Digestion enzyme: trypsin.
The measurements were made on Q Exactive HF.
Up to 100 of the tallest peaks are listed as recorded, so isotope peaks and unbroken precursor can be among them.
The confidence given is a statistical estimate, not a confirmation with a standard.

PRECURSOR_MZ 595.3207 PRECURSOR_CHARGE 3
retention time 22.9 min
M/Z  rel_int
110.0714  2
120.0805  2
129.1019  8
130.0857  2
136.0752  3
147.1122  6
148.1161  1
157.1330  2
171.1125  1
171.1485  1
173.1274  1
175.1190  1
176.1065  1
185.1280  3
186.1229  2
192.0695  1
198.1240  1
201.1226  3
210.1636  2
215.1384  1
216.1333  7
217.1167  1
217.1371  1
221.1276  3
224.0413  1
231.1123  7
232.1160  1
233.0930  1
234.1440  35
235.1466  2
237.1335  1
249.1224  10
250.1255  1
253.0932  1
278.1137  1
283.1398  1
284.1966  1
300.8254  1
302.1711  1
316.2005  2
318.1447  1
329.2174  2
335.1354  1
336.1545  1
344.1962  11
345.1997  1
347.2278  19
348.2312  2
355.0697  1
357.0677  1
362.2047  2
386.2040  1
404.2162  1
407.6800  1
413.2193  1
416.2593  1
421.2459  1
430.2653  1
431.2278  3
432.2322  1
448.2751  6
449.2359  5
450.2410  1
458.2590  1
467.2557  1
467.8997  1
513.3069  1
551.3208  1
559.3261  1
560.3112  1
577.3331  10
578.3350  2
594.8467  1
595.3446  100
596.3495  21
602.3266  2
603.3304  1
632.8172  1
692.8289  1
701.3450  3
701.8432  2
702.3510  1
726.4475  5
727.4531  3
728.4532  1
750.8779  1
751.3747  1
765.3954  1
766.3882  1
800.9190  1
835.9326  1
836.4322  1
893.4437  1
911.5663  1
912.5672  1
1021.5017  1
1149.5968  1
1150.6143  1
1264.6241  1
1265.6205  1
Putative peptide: IAVVHDKQQYGEGLAR (fairly confident)
Molecular formula: C78H126N24O24
Monoisotopic mass: 1782.9377 Da
Error: +1.4 ppm
Observed mass: 1782.940 Da
Order taken from the database: Q9-Y10, G11-E12, G13-A15
Ions assigned:
175.1190  y(1)
416.2593  y(4)
602.3266  y(6)
893.4437  y(8)
1021.5017  y(9)
1149.5968  y(10)
1264.6241  y(11)
632.8172  y(11)++
701.3450  y(12)++
750.8779  y(13)++
835.9326  y(15)++
185.1280  b(2)
284.1966  b(3)
692.8289  y(12)-NH3++
157.1330  a(2)
110.0714  Imm-H
136.0752  Imm-Y
603.3304  y(6) 13C
701.8432  y(12)++ 13C
751.3747  y(13)++ 13C
836.4322  y(15)++ 13C
1265.6205  y(11) 13C
Probable co-eluting peptide: YNGKPAAGLGIK, 2+, precursor 594.84. Ions: y(1) 147.1122, b(2) 278.1137, b(3) 335.1354, b(7) 702.3510, y(8) 726.4475, y(10) 911.5663